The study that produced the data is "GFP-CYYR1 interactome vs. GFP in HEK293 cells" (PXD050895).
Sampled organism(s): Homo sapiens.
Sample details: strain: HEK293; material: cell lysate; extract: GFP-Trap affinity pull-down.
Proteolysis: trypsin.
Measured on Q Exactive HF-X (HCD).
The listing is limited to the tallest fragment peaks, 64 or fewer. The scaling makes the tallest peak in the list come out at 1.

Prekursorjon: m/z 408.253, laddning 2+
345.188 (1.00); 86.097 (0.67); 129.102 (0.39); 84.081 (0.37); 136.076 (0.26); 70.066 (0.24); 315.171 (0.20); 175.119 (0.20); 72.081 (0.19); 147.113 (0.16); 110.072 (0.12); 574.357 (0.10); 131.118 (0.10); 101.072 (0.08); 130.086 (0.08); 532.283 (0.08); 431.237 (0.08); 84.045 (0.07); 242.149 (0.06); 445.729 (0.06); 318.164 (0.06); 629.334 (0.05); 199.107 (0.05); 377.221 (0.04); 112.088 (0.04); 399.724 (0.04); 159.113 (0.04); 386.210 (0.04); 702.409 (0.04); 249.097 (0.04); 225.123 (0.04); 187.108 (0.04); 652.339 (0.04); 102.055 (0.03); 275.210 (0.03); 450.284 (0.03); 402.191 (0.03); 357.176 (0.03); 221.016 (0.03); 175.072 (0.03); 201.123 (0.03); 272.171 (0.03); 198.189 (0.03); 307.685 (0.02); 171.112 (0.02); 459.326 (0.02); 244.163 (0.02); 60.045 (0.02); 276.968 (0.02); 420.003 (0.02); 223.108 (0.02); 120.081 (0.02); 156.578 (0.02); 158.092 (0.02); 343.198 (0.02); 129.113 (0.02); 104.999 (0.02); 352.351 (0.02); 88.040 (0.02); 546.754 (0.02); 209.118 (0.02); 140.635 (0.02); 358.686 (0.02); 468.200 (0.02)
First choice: LQDLAKK
Assignment confidence: confident, 98%
Formula: C36H66N10O11 | Calculated mass: 814.4913 Da | Intensity explained: 38% | Bonds covered: 5 of 6 | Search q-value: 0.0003 | Source protein: Sister chromatid cohesion protein PDS5 homolog A (PDS5A, Q29RF7) | Location: 1319-1325 | Order not shown by the fragments: L4-A5
Annotation: y1 (147.113); y2 (275.210); y4 (459.326); y5 (574.357); y6 (702.409); b2 (242.149); b3 (357.176); y1-H2O (129.102); y1-NH3 (130.086); y6-NH3²⁺ (343.198); b2-NH3 (225.123); Imm-Q-NH3 (84.045); Imm-K-NH3 (84.081); Imm-L/I (86.097); Imm-D (88.040); Imm-Q (101.072)